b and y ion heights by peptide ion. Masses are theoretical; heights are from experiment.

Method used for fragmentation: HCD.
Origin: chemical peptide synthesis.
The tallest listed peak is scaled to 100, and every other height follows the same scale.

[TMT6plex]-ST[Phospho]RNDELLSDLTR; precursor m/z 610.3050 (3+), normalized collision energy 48
175.12 (100) = y1+, 276.17 (8) = y2+, 317.20 (12) = b1+,
389.25 (50) = y3+, 504.28 (6) = y4+, 506.72 (2) = b6++,
591.31 (17) = y5+, 704.39 (11) = y6+, 817.48 (5) = y7+,
946.52 (6) = y8+, 1061.55 (2) = y9+, 1175.59 (2) = y10+

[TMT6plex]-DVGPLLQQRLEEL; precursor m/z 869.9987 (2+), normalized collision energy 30
132.10 (3) = y1+, 345.20 (90) = b1+, 444.27 (61) = b2+,
501.29 (39) = b3+, 598.34 (5) = b4+, 618.87 (34) = b9++,
659.37 (5) = y5+, 675.41 (16) = b10++, 711.42 (31) = b5+,
739.93 (69) = b11++, 787.43 (8) = y6+, 804.45 (100) = b12++,
824.51 (35) = b6+, 915.49 (16) = y7+, 952.57 (19) = b7+,
1028.57 (13) = y8+, 1080.63 (8) = b8+, 1238.71 (26) = y10+,
1295.73 (42) = y11+, 1394.80 (40) = y12+

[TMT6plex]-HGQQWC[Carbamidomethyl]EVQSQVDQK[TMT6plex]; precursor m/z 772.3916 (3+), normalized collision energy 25
340.69 (6) = b4++, 367.23 (5) = b1+, 376.28 (22) = y1+,
423.75 (3) = y5++, 424.25 (2) = b2+, 433.73 (10) = b5++,
467.26 (4) = y6++, 504.33 (32) = y2+, 513.74 (21) = b6++,
531.29 (7) = y7++, 552.31 (7) = b3+, 578.26 (100) = b7++,
580.83 (2) = y8++, 619.36 (76) = y3+, 627.80 (55) = b8++,
680.37 (19) = b4+, 691.83 (52) = b9++, 718.43 (52) = y4+,
735.34 (24) = b10++, 799.37 (25) = b11++, 846.49 (22) = y5+,
848.91 (19) = b12++, 866.45 (19) = b5+, 906.42 (10) = b13++,
933.52 (55) = y6+, 970.45 (3) = b14++, 1026.48 (8) = b6+,
1061.58 (26) = y7+, 1155.52 (19) = b7+, 1160.65 (6) = y8+,
1254.59 (27) = b8+, 1289.69 (4) = y9+, 1382.65 (11) = b9+,
1449.72 (2) = y10+, 1469.68 (3) = b10+

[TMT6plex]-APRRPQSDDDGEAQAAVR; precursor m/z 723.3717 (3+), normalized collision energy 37
175.12 (27) = y1+, 274.19 (2) = y2+, 301.21 (6) = b1+,
345.22 (2) = y3+, 355.73 (4) = b4++, 416.26 (2) = y4+,
468.29 (3) = b6++, 511.81 (4) = b7++, 569.32 (100) = b8++,
615.36 (10) = y6+, 626.83 (28) = b9++, 684.35 (24) = b10++,
710.46 (2) = b4+, 744.40 (2) = y7+, 777.38 (5) = b12++,
801.42 (37) = y8+, 812.90 (5) = b13++, 876.93 (4) = b14++,
912.45 (5) = b15++, 916.45 (28) = y9+, 934.45 (4) = y17++,
947.96 (8) = b16++, 997.50 (11) = b17++, 1031.48 (56) = y10+,
1146.50 (6) = y11+, 1458.65 (3) = y14+

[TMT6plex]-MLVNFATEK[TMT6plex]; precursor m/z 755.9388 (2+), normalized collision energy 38
361.21 (100) = b1+, 376.28 (51) = y1+, 474.29 (81) = b2+,
505.32 (18) = y2+, 573.36 (41) = b3+, 606.37 (28) = y3+,
677.40 (26) = y4+, 687.41 (33) = b4+, 824.47 (15) = y5+,
834.47 (18) = b5+, 905.51 (12) = b6+, 938.51 (23) = y6+,
1006.56 (5) = b7+, 1037.58 (14) = y7+, 1135.60 (5) = b8+,
1150.67 (10) = y8+

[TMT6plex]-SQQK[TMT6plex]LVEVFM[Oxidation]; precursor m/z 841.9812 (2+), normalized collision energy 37
166.05 (6) = y1+, 313.12 (6) = y2+, 317.20 (4) = b1+,
445.26 (4) = b2+, 522.33 (27) = b5++, 571.87 (31) = b6++,
573.32 (4) = b3+, 636.39 (100) = b7++, 685.92 (36) = b8++,
759.46 (10) = b9++, 930.58 (4) = b4+, 1043.66 (5) = b5+,
1142.73 (4) = b6+, 1271.77 (5) = b7+, 1370.84 (2) = b8+

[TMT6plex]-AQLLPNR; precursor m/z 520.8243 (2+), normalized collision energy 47
175.12 (49) = y1+, 289.16 (2) = y2+, 301.21 (31) = b1+,
386.21 (29) = y3+, 429.27 (100) = b2+, 499.30 (7) = y4+,
542.35 (55) = b3+, 612.38 (4) = y5+, 655.43 (14) = b4+,
740.44 (4) = y6+

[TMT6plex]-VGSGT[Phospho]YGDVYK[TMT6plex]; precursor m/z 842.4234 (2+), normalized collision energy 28
329.24 (72) = b1+, 376.28 (69) = y1+, 386.26 (18) = b2+,
473.29 (20) = b3+, 530.31 (18) = b4+, 539.34 (39) = y2+,
638.41 (99) = y3+, 711.33 (10) = b5+, 753.43 (14) = y4+,
810.46 (56) = y5+, 874.39 (6) = b6+, 931.41 (4) = b7+,
973.52 (100) = y6+, 1046.44 (33) = b8+, 1145.51 (7) = b9+,
1308.57 (8) = b10+, 1355.61 (9) = y10+

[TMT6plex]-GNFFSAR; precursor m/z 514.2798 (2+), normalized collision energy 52
175.12 (93) = y1+, 246.16 (12) = y2+, 287.19 (34) = b1+,
333.19 (8) = y3+, 401.23 (100) = b2+, 480.26 (4) = y4+,
548.30 (31) = b3+, 627.32 (1) = y5+, 695.37 (4) = b4+